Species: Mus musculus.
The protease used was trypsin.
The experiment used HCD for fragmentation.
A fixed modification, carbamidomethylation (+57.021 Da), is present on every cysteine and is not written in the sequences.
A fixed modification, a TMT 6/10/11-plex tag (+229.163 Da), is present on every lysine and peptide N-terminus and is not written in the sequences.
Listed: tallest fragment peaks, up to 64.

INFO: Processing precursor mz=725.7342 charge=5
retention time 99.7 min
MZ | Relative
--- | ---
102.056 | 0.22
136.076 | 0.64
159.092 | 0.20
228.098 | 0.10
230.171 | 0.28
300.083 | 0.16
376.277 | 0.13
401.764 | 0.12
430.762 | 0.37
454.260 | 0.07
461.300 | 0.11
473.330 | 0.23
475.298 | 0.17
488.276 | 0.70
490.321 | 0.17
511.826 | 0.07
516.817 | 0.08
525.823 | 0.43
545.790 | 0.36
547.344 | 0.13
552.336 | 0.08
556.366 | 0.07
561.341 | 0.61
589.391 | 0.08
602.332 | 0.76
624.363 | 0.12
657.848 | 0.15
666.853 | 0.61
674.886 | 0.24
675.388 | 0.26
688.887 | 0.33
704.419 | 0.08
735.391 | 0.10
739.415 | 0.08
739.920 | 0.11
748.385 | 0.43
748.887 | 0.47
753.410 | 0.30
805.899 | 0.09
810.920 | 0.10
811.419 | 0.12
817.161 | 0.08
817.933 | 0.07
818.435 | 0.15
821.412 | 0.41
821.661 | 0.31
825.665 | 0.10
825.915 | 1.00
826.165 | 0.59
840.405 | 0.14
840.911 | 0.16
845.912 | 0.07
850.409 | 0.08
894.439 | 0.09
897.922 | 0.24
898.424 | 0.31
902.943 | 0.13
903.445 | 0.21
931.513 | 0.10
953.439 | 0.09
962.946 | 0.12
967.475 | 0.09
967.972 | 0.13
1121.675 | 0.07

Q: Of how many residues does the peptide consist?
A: The peptide has 23 residues.

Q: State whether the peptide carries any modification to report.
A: Yes, the following: phosphorylation on S8 and phosphorylation on S12.

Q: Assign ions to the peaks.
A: 376.277 (y1 +K), 490.321 (y2 +N), 589.391 (y3 +V), 704.419 (y4 +D), 430.762 (y5(2+) +R), 488.276 (y6(2+) +D), 545.790 (y7(2+) +D), 602.332 (y8(2+) +I), 666.853 (y9(2+) +E), 748.385 (y10(2+) +Y), 805.899 (y11(2+) +D), 401.764 (b3(2+) +KNT), 475.298 (b4(2+) +F), 525.823 (b5(2+) +T), 1121.675 (b6 +A), 561.341 (b6(2+)), 657.848 (y9-H2O(2+)), 840.405 (y12-H3PO4(2+)), 897.922 (y13-H3PO4(2+)), 516.817 (b5-H2O(2+)), 552.336 (b6-H2O(2+)), 688.887 (b8-H3PO4(2+)), 753.410 (b9-H3PO4(2+)), 817.933 (b10-H3PO4(2+)), 102.056 (immonium E), 136.076 (immonium Y), 159.092 (immonium W), 230.171 (tag ion), 748.887 (y10(2+) isotope), 840.911 (y12-H3PO4(2+) isotope), 898.424 (y13-H3PO4(2+) isotope)

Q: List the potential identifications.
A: KNTFTAWS(+79.97)EEDS(+79.97)DYEIDDRDVNK
Chance of being right: 95%

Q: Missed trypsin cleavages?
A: The chain stayed uncut after K1 and R19, which makes 2.

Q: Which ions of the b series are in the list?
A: b3, b4, b5 and b6.